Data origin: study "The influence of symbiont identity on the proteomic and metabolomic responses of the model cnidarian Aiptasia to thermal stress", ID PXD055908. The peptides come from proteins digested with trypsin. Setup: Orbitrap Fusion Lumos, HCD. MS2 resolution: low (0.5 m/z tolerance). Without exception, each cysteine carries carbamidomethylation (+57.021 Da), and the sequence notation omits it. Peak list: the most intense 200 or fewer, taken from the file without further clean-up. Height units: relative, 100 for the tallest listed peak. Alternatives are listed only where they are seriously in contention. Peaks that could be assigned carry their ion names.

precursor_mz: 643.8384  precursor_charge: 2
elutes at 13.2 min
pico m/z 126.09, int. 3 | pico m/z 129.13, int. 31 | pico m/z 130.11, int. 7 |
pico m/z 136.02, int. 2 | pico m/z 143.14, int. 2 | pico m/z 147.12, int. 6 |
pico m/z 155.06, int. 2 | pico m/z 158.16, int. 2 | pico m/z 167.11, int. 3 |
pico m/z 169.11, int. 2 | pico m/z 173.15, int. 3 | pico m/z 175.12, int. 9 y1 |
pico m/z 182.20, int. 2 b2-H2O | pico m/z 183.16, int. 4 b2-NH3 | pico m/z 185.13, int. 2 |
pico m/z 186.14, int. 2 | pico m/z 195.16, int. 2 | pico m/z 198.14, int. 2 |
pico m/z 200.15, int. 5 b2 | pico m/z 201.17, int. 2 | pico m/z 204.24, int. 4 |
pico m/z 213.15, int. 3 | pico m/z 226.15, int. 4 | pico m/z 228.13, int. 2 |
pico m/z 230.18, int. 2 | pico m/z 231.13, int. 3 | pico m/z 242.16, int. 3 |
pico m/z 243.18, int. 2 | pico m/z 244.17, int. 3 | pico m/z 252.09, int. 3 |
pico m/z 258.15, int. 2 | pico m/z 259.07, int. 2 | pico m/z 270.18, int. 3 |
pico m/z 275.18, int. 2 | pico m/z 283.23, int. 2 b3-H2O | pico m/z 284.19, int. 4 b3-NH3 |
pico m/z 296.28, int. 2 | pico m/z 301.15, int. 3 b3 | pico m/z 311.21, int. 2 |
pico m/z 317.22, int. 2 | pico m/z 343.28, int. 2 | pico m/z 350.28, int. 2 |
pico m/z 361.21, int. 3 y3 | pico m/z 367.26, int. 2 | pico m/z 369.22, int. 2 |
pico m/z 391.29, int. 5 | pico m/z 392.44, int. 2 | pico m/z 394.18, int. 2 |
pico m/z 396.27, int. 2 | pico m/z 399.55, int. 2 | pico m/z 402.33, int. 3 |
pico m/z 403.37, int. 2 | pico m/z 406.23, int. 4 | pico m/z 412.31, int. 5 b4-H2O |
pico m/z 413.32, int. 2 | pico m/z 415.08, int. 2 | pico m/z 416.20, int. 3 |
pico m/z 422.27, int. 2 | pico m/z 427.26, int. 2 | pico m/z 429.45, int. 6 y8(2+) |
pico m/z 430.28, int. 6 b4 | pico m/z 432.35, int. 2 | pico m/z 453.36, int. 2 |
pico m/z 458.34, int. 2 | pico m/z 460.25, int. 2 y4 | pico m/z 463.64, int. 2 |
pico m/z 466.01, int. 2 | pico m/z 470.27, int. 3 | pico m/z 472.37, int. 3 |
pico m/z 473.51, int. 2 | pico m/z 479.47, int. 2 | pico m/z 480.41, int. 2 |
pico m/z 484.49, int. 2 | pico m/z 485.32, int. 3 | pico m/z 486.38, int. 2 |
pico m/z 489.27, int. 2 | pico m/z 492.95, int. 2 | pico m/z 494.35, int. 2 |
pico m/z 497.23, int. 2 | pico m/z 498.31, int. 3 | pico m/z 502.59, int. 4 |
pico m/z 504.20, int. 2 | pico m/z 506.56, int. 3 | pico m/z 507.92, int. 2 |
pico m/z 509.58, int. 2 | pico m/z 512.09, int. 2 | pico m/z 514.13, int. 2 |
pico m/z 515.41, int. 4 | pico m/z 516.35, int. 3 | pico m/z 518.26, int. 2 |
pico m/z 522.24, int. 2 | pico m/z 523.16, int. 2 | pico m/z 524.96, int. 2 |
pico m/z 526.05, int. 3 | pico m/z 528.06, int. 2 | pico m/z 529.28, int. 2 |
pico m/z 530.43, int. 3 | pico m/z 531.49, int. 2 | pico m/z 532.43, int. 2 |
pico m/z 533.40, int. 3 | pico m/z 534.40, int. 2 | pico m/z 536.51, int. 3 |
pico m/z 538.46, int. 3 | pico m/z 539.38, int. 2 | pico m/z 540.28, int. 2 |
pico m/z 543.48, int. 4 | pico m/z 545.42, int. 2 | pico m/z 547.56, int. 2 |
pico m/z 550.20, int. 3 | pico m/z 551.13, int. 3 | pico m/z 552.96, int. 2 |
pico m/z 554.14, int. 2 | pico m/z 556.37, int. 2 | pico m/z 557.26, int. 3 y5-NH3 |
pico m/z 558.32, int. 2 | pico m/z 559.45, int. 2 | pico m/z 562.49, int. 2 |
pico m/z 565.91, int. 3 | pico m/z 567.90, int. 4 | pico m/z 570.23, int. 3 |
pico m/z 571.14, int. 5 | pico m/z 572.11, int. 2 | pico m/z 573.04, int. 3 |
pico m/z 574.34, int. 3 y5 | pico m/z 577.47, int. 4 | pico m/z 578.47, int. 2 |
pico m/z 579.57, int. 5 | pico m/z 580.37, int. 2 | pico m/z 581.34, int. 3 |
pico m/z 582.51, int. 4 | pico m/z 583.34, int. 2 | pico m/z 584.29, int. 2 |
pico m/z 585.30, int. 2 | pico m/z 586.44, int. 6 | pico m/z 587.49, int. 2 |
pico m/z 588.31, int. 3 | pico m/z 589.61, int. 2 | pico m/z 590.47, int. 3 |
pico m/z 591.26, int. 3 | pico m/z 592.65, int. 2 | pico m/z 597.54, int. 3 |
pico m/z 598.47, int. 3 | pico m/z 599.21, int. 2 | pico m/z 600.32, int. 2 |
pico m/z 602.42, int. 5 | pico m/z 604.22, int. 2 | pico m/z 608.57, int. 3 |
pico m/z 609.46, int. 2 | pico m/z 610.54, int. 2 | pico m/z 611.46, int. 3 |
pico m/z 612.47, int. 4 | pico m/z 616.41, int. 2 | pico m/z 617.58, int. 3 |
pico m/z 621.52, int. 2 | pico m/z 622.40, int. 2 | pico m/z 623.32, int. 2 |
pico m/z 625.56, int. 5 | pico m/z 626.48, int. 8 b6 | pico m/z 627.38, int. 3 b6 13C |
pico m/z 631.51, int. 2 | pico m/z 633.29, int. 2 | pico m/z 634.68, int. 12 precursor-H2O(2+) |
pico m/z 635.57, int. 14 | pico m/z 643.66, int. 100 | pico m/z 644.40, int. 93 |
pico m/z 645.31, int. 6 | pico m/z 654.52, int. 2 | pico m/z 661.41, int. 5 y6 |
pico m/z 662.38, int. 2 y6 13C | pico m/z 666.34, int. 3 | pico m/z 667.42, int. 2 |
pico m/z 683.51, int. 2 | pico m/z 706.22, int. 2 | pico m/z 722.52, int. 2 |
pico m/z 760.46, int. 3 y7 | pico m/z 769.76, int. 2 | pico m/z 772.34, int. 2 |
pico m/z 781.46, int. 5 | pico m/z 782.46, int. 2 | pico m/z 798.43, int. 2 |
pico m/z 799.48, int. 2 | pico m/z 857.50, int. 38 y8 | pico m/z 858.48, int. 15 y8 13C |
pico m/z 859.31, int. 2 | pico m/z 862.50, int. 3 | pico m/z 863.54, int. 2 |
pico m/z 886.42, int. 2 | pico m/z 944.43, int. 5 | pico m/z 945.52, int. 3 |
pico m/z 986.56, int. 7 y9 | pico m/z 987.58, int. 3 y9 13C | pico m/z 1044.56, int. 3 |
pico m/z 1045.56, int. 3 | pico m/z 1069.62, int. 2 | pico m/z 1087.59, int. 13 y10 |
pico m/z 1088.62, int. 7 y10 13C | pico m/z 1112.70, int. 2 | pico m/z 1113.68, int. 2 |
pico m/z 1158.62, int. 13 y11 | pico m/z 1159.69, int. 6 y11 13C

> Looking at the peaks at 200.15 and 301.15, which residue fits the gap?
A difference of 101.00 is observed; it matches threonine (T), residue mass 101.05.

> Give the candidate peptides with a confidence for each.
KATEPVSNVADR
Certainty: 99%
Other contenders: -

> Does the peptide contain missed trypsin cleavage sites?
The count is 1, after K1.

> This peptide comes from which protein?
Uncharacterized protein (A0A913XPM8), residues 299 to 310.

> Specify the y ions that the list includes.
y1, y3, y4, y5, y6, y7, y8, y9, y10 and y11.

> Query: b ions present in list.
b2, b3, b4 and b6.